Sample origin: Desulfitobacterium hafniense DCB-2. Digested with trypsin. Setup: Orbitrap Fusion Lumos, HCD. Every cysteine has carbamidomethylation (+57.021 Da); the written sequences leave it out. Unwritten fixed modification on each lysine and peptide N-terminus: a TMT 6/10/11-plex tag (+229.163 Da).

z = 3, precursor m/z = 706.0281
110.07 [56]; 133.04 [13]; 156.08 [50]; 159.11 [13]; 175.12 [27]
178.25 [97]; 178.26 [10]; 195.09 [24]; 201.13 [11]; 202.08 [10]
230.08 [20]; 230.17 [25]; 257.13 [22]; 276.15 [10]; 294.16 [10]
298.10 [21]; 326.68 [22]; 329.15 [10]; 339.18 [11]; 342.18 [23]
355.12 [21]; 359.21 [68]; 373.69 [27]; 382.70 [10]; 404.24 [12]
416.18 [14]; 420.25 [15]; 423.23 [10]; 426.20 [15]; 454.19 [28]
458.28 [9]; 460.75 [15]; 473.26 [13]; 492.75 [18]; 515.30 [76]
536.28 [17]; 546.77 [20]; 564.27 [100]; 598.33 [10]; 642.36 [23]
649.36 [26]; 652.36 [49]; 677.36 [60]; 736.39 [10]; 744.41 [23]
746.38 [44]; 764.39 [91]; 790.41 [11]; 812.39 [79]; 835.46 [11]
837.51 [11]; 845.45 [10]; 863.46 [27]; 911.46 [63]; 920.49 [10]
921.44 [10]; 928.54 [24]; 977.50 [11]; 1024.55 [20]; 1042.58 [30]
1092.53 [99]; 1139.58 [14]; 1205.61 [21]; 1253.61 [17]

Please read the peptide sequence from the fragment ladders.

Given a precursor m/z of 706.0281 and a charge of 3+, the neutral mass equals 2115.062 Da.

Start at 19.018 (water plus a proton) and follow the y series from the C-terminus:
y1 175.12: +156.10 = R
y3 359.21: +184.09 = possibly P + S
y4 458.28: +99.07 = V
y5 515.30: +57.02 = G
y6 652.36: +137.06 = H
y7 812.39: +160.03 = C(+57.02)
y8 911.46: +99.07 = V
y9 1024.55: +113.09 = L/I
y10 1139.58: +115.03 = D
y11 1253.61: +114.03 = N
Difference between MH+ and the last y ion: 862.46 = residues not identified by this step

Take a proton (1.007) as the start and read the b series from the N-terminus:
b2 404.24: +403.23 = a gap consistent with S + S, after taking off the terminal +229.16
b3 564.27: +160.03 = C(+57.02)
b4 677.36: +113.09 = L/I
b5 764.39: +87.03 = S
b6 863.46: +99.07 = V
b7 977.50: +114.04 = N
b8 1092.53: +115.03 = D
b9 1205.61: +113.08 = L/I

That gives [gap 403.23]CLSVNDLVCHGV[gap 184.09]R; these steps do not settle the rest. I and L are not distinguished.

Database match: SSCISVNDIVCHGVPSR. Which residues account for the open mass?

(+229.16)-SS weighs 403.227, for the gap of 403.23.
PS weighs 184.085, for the gap of 184.09.
Calculated mass 2115.040 Da; observed 2115.062 Da.

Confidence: 99%
Peaks accounted for: 175.12 -> y1 +R, 359.21 -> y3 +PS, 458.28 -> y4 +V, 515.30 -> y5 +G, 652.36 -> y6 +H, 326.68 -> y6++, 812.39 -> y7 +C, 911.46 -> y8 +V, 1024.55 -> y9 +I, 1139.58 -> y10 +D, 1253.61 -> y11 +N, 404.24 -> b2 +SS, 564.27 -> b3 +C, 677.36 -> b4 +I, 764.39 -> b5 +S, 863.46 -> b6 +V, 977.50 -> b7 +N, 1092.53 -> b8 +D, 1205.61 -> b9 +I, 342.18 -> y3-NH3, 746.38 -> b5-H2O, 845.45 -> b6-H2O, 536.28 -> a3, 649.36 -> a4, 736.39 -> a5, 835.46 -> a6, 195.09 -> internal HG, 201.13 -> internal IS, 202.08 -> internal ND-CO, 230.08 -> internal ND, 294.16 -> internal HGV, 298.10 -> internal CH, 329.15 -> internal VND, 355.12 -> internal CHG, 416.18 -> internal SVND, 454.19 -> internal VCHG, 110.07 -> imm. H, 133.04 -> imm. C(cam), 230.17 -> cleaved tag